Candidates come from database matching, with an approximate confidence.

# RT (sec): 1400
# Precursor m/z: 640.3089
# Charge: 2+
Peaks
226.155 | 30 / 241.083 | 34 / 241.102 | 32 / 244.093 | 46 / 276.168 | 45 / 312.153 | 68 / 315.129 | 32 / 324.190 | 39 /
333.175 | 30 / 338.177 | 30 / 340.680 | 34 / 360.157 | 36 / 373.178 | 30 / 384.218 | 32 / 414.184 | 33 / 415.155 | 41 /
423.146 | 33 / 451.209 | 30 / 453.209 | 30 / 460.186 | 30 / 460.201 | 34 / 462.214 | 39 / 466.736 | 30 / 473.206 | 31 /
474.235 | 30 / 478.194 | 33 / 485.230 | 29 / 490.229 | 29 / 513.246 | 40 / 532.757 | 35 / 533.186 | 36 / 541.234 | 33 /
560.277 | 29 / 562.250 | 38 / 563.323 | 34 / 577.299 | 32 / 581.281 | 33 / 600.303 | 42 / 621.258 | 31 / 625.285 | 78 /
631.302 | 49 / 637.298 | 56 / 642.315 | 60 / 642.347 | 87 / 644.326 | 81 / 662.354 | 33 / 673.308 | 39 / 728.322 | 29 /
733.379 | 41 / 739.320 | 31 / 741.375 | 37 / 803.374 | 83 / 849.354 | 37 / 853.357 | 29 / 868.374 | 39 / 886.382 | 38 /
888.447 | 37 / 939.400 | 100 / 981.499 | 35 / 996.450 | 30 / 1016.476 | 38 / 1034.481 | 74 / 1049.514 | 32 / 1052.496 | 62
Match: QVLAENYEEGK 99%
Elemental formula: C55H86N14O21
Calculated monoisotopic mass: 1278.6092 Da
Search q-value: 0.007
Precursor neutral mass: 1278.603 Da
Order not fixed by the main ion series: Q1-V2, E9-K11
Fragment annotation:
333.175 → y3
462.214 → y4
625.285 → y5
739.320 → y6
868.374 → y7
939.400 → y8
1052.496 → y9
1034.481 → y9-H2O
324.190 → b3-NH3
631.302 → p-H2O++
315.129 → int AEN
478.194 → int AENY

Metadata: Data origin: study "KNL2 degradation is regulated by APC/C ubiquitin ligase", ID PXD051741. The analysed material came from Arabidopsis thaliana. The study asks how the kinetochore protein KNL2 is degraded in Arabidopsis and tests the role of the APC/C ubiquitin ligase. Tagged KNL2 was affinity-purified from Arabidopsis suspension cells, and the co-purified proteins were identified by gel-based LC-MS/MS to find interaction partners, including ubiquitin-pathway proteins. Conditions of this sample: extract: IgG bead affinity purification, in-gel tryptic digest. Peptides were generated by digestion with trypsin. MS used: maXis.